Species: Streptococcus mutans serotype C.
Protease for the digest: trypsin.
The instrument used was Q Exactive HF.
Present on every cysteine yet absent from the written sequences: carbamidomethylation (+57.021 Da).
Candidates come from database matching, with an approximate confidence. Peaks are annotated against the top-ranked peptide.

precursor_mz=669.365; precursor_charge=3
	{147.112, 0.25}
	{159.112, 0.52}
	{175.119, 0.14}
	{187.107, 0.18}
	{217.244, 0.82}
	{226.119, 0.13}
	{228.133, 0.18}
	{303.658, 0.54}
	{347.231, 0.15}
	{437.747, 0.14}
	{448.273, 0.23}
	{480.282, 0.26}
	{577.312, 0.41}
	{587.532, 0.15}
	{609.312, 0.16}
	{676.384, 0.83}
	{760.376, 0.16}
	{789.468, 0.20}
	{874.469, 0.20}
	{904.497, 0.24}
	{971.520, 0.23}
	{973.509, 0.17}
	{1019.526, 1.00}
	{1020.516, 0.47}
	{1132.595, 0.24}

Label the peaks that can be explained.
  147.112 y1
  228.133 b3
  347.231 y3
  437.747 b8++
  448.273 y4
  577.312 y5
  609.312 b11++
  676.384 y6
  789.468 y7
  874.469 b8
  904.497 y8
  1019.526 y9
  1132.595 y10

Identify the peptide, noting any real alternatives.
AGVKDKQFLDDIVETSLK
Match confidence: firm